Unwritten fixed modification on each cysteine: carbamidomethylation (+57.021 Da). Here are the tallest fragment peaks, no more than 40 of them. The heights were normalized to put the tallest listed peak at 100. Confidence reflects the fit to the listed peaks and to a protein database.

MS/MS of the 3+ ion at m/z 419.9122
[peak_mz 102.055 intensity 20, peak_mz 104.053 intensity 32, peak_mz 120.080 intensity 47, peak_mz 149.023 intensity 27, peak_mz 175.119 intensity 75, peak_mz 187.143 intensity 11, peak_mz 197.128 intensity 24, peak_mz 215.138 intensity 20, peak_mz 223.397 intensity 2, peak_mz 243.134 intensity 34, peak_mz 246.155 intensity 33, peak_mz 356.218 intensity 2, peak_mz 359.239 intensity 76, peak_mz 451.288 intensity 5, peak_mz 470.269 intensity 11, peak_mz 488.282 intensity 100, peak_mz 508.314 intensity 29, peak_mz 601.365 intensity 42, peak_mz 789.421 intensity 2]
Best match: ELLLGMLELAR, 85% / ELLLGMLEIAR, 10%
Chemical formula: C56H100N14O16S
Mass error: -1.2 ppm
Intensity explained: 81%
Bonds covered: 8 of 10
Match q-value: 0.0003
Protein match: Glutamate-pyruvate aminotransferase AlaA (alaA, Q88LQ7)
Residues: 187-197
Residues whose order the peaks leave open: E1-L2, G5-M6
Peaks accounted for, taking the likeliest candidate: 102.055 [a1], 104.053 [imm(M)], 175.119 [y1], 215.138 [a2], 243.134 [b2], 246.155 [y2], 356.218 [b3], 359.239 [y3], 451.288 [b4-18], 470.269 [y4-18], 488.282 [y4], 508.314 [b5-18], 601.365 [y5], 789.421 [y7]

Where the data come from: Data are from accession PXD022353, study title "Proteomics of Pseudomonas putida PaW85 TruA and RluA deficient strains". Organism of origin: Pseudomonas putida KT2440. Recorded for this sample: strain: PaW85 (KT2440 isogenic); material: whole cells; genotype: wild type; medium: M9 glucose + casamino acids; time: mid-log phase. Enzyme: trypsin. For these measurements the instrument was LTQ Orbitrap XL.